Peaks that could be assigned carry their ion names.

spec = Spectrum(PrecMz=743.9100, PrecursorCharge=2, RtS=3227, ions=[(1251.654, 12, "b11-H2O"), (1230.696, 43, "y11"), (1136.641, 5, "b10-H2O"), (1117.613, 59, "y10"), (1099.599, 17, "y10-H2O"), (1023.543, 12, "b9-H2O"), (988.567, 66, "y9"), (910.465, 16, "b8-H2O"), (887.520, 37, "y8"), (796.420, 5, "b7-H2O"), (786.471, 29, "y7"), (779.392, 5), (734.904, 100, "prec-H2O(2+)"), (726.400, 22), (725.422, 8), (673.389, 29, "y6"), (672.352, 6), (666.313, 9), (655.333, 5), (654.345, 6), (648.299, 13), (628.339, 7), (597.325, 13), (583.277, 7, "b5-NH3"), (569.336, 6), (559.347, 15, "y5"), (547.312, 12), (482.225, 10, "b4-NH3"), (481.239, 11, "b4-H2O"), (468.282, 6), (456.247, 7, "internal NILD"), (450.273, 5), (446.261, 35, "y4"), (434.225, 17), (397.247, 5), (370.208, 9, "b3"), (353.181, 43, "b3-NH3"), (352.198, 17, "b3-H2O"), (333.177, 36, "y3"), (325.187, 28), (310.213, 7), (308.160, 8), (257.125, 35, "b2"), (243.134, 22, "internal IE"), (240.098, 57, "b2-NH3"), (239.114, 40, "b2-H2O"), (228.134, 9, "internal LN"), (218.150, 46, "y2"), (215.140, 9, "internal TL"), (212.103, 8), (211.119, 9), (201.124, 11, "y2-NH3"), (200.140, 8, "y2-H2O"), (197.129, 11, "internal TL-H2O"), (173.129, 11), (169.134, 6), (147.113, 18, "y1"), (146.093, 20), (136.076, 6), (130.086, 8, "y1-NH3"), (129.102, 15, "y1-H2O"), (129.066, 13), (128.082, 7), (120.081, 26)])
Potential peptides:
* QQIETTLNILDAK | very strong, 99%
Modified residues: none | Formula: C64H111N17O23 | Calculated monoisotopic mass: 1485.8039 Da | Matched intensity: 75% | Bonds covered: 11 of 12 | Protein match: WASH complex subunit 3 (WASHC3, Q9Y3C0) | Location: 60-72 | Neutral mass: 1485.805 Da

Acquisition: Species: Homo sapiens. Precursor fragmentation: HCD.